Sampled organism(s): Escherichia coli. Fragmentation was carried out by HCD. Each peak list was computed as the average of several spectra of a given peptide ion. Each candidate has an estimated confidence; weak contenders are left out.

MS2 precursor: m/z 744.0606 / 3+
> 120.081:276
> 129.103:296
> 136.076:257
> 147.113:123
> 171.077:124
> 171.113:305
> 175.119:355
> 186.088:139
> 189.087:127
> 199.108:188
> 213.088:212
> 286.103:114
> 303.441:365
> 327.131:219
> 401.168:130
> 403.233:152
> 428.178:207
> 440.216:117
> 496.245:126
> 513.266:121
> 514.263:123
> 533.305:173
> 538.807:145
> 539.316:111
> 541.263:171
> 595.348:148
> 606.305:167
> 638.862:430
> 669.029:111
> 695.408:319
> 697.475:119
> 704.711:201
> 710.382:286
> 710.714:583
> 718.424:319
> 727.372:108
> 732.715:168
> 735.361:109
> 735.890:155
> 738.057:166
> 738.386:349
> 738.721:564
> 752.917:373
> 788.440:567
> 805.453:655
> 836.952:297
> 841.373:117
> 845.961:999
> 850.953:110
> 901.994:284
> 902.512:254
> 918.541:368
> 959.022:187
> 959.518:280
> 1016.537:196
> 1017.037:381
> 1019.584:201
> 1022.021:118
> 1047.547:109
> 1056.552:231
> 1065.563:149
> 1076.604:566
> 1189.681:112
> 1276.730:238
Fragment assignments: 171.113 [a2], 175.119 [y1], 186.088 [internal-NA], 199.108 [b2], 213.088 [internal-PD], 327.131 [internal-PDN], 403.233 [y7^2+], 428.178 [b4], 440.216 [internal-PDNI], 513.266 [a5], 533.305 [y4], 538.807 [y10^2+], 539.316 [y10^2+ isotope], 541.263 [b5], 595.348 [y11^2+], 638.862 [y12^2+], 695.408 [y13^2+], 710.382 [y20^3+], 710.714 [y20^3+ isotope], 718.424 [y6], 738.057 [p-H2O^3+], 738.386 [p-NH3^3+], 738.721 [p-NH3^3+ isotope], 752.917 [y14^2+], 788.440 [y15^2+], 805.453 [y7], 836.952 [y16-NH3^2+], 841.373 [b8], 901.994 [y17^2+], 918.541 [y8], 959.022 [y18^2+], 959.518 [y18^2+ isotope], 1016.537 [y19^2+], 1017.037 [y19^2+ isotope], 1019.584 [y9], 1056.552 [y20-NH3^2+], 1076.604 [y10], 1189.681 [y11], 1276.730 [y12]
Possible sequences:
1) TPDNINADISLGTLSGKTKER, confident
Modified residues: none
Theoretical neutral mass: 2229.1601 Da
Bonds covered: 17 of 20
Species: Escherichia coli
Residues the ladder does not order: G16-K17, T18-E20